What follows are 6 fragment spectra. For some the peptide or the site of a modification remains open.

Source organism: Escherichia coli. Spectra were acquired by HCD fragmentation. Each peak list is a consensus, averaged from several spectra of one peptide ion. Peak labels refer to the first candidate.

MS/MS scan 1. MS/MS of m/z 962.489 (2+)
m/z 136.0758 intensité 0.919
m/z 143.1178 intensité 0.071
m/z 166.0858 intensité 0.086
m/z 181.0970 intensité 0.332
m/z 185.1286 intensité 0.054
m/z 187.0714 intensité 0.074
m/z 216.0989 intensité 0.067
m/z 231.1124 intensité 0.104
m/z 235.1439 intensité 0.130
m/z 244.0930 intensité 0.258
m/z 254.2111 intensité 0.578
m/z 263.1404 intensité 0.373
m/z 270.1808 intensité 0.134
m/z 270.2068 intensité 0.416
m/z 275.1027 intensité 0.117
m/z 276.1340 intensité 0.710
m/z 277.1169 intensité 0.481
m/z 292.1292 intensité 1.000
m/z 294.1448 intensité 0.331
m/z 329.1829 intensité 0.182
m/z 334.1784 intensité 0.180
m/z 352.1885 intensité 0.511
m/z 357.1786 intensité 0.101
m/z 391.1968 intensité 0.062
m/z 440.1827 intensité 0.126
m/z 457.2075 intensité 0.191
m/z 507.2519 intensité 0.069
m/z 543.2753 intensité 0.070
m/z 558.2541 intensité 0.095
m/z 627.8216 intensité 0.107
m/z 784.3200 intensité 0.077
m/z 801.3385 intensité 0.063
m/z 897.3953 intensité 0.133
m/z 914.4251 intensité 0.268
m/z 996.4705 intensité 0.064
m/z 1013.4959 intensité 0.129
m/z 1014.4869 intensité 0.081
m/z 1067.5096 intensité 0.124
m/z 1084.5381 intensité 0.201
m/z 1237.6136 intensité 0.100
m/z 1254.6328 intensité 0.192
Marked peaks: 166.09 y1+ +F, 294.14 y2+ +Q, 457.21 y3+ +Y, 187.07 b2+ +DA, 244.09 b3+ +G, 357.18 b4+ +I, 276.13 y2-H2O+, 277.12 y2-NH3+, 440.18 y3-NH3+, 784.32 b8-H2O+, 897.40 b9-H2O+, 996.47 b10-H2O+, 1067.51 b11-H2O+, 1237.61 b13-H2O+, 216.10 a3+, 329.18 a4+, 270.18 int GLV, 391.20 int VYQ, 136.08 imm Y
Top hit: DAGINTDN[+0.9840]IVALGLVYQF
Estimated confidence: 0.55
Other possibilities: DAGIN[+0.9840]TDNIVALGLVYQF [0.30]
Protein's organism: Escherichia coli

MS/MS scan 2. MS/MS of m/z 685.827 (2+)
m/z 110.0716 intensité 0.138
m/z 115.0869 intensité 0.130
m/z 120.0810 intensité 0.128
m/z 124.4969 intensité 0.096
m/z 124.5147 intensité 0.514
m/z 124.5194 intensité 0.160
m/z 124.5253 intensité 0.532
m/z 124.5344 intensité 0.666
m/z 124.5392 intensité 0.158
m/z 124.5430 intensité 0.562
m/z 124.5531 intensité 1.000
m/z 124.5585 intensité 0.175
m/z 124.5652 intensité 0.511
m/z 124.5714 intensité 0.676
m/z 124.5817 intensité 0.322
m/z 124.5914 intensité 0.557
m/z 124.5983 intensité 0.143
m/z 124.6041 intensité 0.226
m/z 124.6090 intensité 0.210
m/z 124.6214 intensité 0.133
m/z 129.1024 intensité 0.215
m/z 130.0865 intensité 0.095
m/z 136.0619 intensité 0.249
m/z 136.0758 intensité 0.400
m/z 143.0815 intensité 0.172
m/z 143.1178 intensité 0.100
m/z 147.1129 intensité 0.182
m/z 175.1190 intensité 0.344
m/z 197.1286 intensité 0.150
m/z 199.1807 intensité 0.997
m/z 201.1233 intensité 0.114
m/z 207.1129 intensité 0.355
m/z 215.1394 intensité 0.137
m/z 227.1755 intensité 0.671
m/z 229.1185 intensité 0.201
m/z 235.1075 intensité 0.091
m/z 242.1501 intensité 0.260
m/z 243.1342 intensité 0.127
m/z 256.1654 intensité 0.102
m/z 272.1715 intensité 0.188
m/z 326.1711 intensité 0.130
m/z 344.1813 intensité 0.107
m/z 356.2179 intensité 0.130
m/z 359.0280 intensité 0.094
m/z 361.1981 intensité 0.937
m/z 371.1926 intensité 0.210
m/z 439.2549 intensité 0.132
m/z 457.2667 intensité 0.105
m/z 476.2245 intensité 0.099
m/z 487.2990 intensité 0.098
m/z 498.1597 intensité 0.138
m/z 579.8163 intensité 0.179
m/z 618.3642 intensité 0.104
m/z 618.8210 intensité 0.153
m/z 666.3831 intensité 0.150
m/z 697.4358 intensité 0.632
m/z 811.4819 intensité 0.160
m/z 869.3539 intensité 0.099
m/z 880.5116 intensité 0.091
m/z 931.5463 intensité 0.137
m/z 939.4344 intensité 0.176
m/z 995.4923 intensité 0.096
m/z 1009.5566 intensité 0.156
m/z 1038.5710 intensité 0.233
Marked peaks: 175.12 y1+ +R, 487.30 y4+ +NVV, 697.44 y6+ +PI, 811.48 y7+ +N, 235.11 b2+ +AY, 1038.57 y10-H3PO4+, 207.11 a2+, 136.08 imm Y
Top hit: AYGS[+79.9663]TNPINVVR
Estimated confidence: 0.60
Other possibilities: AYGST[+79.9663]NPINVVR [0.30]
Protein's organism: Escherichia coli

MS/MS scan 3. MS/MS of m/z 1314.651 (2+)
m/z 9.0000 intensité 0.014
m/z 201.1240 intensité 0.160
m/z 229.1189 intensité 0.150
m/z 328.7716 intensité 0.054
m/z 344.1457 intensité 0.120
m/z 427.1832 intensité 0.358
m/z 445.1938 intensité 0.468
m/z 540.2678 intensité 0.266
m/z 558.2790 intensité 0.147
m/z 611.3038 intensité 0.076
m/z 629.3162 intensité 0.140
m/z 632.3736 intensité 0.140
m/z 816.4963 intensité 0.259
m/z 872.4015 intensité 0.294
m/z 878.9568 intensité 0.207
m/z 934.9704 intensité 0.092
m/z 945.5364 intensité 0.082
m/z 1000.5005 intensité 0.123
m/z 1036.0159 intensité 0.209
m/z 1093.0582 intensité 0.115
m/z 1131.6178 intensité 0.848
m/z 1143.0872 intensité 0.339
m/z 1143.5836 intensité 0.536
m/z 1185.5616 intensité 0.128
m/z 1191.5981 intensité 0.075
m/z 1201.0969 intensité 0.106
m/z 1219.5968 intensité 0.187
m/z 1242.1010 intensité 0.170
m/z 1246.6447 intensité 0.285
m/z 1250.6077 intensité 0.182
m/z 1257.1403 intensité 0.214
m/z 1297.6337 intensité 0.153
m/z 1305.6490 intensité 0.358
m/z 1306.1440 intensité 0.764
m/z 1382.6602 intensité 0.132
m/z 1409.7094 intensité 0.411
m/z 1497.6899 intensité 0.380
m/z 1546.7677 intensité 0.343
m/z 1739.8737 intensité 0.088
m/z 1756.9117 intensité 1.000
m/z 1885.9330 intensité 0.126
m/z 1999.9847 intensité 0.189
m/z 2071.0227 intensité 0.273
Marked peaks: 632.37 y5+, 816.50 y7+ +AL, 945.54 y8+ +E, 1131.62 y9+ +W, 1246.64 y10+ +D, 1409.71 y11+ +Y, 1546.77 y12+ +H, 1756.91 y14+ +PL, 878.96 y14++, 1885.93 y15+ +E, 1999.98 y16+ +N, 1000.50 y16++, 2071.02 y17+ +A, 1036.02 y17++, 1143.09 y19++ +TI, 1257.14 y21++ +LD, 229.12 b2+ +DL, 344.15 b3+ +D, 445.19 b4+ +T, 558.28 b5+ +I, 629.32 b6+ +A, 872.40 b8+ +NE, 1219.60 b11+ +PLH, 1382.66 b12+ +Y, 1497.69 b13+ +D, 1739.87 y14-NH3+, 934.97 y15-NH3++, 1191.60 y20-H2O++, 427.18 b4-H2O+, 540.27 b5-H2O+, 611.30 b6-H2O+, 201.12 a2+, 1305.65 precursor-H2O++, 1306.14 precursor-NH3++, 1143.58 y19++ isotope
Top hit: DLDTIANEPLHYDWEALRESIK
Estimated confidence: 0.99
Chemical formula: C117H178N30O39
Share of listed intensity explained: 91%
Cleavages seen: 15 of 21
Protein's organism: Escherichia coli
Order taken from the database: P9-L10, A16-L17, R18-K22

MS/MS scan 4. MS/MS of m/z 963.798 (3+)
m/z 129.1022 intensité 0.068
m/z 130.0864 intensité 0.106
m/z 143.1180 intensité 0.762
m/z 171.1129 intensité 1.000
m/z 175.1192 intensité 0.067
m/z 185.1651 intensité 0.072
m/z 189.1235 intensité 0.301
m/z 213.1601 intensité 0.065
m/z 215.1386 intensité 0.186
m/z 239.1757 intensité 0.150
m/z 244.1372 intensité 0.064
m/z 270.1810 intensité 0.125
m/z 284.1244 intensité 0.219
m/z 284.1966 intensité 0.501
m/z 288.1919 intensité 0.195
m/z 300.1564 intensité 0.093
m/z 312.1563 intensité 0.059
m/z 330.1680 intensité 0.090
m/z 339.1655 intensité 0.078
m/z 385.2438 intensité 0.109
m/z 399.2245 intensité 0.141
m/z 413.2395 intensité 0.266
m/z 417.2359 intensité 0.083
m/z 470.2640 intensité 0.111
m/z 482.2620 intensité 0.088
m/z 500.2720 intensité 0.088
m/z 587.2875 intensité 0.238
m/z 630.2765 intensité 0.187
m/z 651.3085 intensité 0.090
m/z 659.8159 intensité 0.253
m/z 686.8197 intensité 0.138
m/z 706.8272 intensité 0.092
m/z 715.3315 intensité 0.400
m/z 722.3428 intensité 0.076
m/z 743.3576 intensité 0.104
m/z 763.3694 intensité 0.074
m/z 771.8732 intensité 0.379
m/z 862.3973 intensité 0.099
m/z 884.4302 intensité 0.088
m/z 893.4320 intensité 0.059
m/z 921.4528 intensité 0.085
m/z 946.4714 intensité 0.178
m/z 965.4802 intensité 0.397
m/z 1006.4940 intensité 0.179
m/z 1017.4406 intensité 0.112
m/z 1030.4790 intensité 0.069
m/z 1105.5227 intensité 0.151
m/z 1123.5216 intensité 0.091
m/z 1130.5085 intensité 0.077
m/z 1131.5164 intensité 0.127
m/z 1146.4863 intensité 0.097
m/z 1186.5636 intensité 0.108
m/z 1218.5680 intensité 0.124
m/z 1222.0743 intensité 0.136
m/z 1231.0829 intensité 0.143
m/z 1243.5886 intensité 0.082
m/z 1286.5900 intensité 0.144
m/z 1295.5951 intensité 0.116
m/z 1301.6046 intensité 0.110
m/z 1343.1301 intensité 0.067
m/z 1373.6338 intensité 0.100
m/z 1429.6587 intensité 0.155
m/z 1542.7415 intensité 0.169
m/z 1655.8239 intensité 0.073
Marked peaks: 1105.52 y10+, 171.11 b2+ +AV, 284.20 b3+ +I, 413.24 b4+ +E, 500.27 b5+ +S, 743.36 b7+ +EN, 1030.48 b10+ +SAE, 1186.56 b11+ +R, 1301.60 b12+ +D, 651.31 b12++, 1429.66 b13+ +Q, 715.33 b13++, 1542.74 b14+ +L, 771.87 b14++, 1655.82 b15+ +L, 921.45 y16-H2O++, 482.26 b5-H2O+, 143.12 a2+, 385.24 a4+, 185.17 int VI-CO, 213.16 int VI, 312.16 int IES-H2O, 330.17 int IES, 470.26 int DQLL
Top hit: AVIESENSAERDQLLEN[+0.9840]LQEGMEVKG
Estimated confidence: 0.90
Chemical formula: C119H197N33O48S
Share of listed intensity explained: 49%
Cleavages seen: 12 of 25
Protein's organism: Escherichia coli
Order taken from the database: A1-V2, E6-N7, S8-E10, N17-G26

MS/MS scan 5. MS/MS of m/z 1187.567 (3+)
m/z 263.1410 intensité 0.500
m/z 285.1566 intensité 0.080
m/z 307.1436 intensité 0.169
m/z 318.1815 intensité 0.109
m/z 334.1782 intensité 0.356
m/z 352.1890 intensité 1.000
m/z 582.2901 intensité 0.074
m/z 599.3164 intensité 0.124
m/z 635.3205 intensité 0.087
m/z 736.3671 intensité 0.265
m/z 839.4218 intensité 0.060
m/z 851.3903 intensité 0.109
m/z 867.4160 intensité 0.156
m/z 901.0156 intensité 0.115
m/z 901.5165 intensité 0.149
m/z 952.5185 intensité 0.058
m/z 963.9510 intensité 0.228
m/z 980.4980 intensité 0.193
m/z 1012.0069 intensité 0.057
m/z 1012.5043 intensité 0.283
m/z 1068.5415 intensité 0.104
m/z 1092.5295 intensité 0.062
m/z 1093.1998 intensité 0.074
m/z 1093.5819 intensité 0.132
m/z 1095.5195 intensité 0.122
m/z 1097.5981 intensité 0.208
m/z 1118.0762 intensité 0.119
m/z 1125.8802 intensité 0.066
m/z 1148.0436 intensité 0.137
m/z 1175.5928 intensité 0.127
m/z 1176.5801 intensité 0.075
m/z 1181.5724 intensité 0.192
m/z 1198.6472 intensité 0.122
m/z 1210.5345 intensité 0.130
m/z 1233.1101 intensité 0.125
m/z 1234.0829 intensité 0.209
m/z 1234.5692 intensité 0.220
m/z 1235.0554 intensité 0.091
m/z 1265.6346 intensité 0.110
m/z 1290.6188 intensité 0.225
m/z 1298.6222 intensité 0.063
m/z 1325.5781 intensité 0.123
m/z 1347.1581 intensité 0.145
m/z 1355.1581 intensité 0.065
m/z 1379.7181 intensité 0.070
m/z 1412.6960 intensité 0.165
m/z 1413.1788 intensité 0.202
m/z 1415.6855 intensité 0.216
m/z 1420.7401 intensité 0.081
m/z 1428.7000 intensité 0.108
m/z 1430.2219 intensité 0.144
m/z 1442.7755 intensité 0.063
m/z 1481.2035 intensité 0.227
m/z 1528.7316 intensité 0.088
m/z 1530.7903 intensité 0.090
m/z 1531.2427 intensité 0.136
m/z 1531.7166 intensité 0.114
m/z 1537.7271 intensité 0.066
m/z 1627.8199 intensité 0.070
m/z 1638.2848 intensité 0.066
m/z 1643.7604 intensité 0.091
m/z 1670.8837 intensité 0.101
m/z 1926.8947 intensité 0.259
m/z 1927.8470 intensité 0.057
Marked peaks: 307.14 y2+ +C[+57.0215]K, 635.32 y6+, 736.37 y7+ +T, 851.39 y8+ +D, 1095.52 y10+ +MI, 1210.53 y11+ +D, 1325.58 y12+ +D, 1537.73 y14+ +LV, 1148.04 y21++, 1234.08 y23++ +GD, 1290.62 y24++ +I, 1347.16 y25++ +I, 1415.69 y26++ +H, 1481.20 y27++ +M, 1638.28 y30++ +SQV, 1092.53 y30+++, 1012.50 b19++, 1413.18 b26++, 582.29 b6-H2O+, 1181.57 precursor-H2O+++, 1234.57 y23++ isotope, 1235.06 y23++ 2nd isotope
Top hit: AN[+0.9840]VSQVMHIIGDVAGRDC[+57.0215]VLVDDMIDTGGTLC[+57.0215]K
Estimated confidence: 0.95
Chemical formula: C147H246N42O52S4
Share of listed intensity explained: 35%
Cleavages seen: 15 of 32
Protein's organism: Escherichia coli
Order taken from the database: A1-V3, S4-V6, G11-D12, V13-V19, L20-V21, M24-I25, G28-L31, C32-K33

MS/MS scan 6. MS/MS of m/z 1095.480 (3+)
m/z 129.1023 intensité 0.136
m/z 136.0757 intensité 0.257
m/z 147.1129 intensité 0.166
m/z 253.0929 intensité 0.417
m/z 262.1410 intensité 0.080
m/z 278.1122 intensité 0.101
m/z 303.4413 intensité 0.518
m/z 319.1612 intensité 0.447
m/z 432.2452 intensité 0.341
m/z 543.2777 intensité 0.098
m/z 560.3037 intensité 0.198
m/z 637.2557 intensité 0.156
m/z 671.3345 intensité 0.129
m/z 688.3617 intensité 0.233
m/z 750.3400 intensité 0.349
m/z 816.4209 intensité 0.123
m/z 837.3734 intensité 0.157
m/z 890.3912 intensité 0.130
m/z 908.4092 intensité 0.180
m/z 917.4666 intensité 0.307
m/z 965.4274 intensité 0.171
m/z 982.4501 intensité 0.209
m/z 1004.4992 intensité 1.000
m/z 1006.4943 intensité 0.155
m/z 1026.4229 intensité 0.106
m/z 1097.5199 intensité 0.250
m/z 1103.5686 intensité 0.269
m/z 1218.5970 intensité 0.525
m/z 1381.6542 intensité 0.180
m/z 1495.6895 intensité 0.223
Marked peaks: 147.11 y1+ +K, 262.14 y2+ +D, 319.16 y3+ +G, 432.25 y4+ +L, 560.30 y5+ +Q, 688.36 y6+ +Q, 816.42 y7+ +Q, 917.47 y8+ +T, 1004.50 y9+ +S, 1103.57 y10+ +V, 1218.60 y11+ +D, 1381.65 y12+ +Y, 253.09 b2+ +DH, 637.26 b6+, 750.34 b7+ +I, 837.37 b8+ +S, 908.41 b9+ +A, 965.43 b10+ +G, 129.10 y1-H2O+, 543.28 y5-NH3+, 671.33 y6-NH3+, 890.39 b9-H2O+, 136.08 imm Y
Top hit: DHPGTEISAGWGSN[+0.9840]SYQN[+0.9840]YDVSTQQQLGDK
Estimated confidence: 0.95
Chemical formula: C139H202N38O55
Share of listed intensity explained: 79%
Cleavages seen: 18 of 29
Order taken from the database: D1-H2, P3-E6, W11-N18